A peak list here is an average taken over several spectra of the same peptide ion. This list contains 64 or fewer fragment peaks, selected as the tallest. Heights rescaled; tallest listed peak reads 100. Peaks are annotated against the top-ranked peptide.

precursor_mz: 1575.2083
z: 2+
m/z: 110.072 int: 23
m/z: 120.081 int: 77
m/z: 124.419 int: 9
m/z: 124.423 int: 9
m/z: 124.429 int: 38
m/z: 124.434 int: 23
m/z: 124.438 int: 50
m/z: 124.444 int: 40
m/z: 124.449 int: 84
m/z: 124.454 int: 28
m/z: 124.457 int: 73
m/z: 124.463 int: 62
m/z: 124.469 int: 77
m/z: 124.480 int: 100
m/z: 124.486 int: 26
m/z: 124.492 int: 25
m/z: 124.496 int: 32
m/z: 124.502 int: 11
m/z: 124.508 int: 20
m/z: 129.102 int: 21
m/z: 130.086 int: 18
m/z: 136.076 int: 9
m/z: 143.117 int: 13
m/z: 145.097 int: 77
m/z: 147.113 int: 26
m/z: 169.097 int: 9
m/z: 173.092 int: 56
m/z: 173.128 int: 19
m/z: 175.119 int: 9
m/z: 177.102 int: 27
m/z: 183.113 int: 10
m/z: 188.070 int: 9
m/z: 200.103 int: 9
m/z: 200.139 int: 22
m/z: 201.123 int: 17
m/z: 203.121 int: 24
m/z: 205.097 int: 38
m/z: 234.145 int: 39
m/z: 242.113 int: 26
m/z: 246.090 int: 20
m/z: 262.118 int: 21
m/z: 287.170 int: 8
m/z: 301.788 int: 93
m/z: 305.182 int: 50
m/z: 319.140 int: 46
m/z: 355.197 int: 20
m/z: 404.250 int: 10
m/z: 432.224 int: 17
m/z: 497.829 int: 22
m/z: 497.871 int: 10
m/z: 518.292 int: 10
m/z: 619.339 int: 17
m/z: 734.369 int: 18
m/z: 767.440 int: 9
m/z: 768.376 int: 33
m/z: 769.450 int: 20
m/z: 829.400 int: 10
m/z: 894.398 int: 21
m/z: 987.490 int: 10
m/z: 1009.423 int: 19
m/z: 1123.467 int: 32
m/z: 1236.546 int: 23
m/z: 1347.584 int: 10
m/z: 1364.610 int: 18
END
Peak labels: 120.081 (imm F); 129.102 (y1-H2O); 130.086 (y1-NH3); 145.097 (a2); 147.113 (y1); 173.092 (b2); 234.145 (y2); 242.113 (b3-H2O); 287.170 (y3-H2O); 305.182 (y3); 319.140 (internal GFN); 355.197 (b4-H2O); 404.250 (y4); 432.224 (internal GFNI); 518.292 (y5); 619.339 (y6); 734.369 (y7); 829.400 (b9); 894.398 (y8); 1009.423 (y9); 1123.467 (y10); 1236.546 (y11); 1347.584 (y12-NH3); 1364.610 (y12)
Candidate: TASLAQEGATSS(+79.97)AVGFNIQLNDC(+57.02)DTNVASK
Conf.: 20%
Could also be: TASLAQEGAT(+79.97)SSAVGFNIQLNDC(+57.02)DTNVASK, probability 20%; TASLAQEGATS(+79.97)SAVGFNIQLNDC(+57.02)DTNVASK, probability 15%; TAS(+79.97)LAQEGATSSAVGFNIQLNDC(+57.02)DTNVASK, probability 15%
The site of the modification is ambiguous.

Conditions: The sample was obtained from Escherichia coli. The fragments were produced by HCD.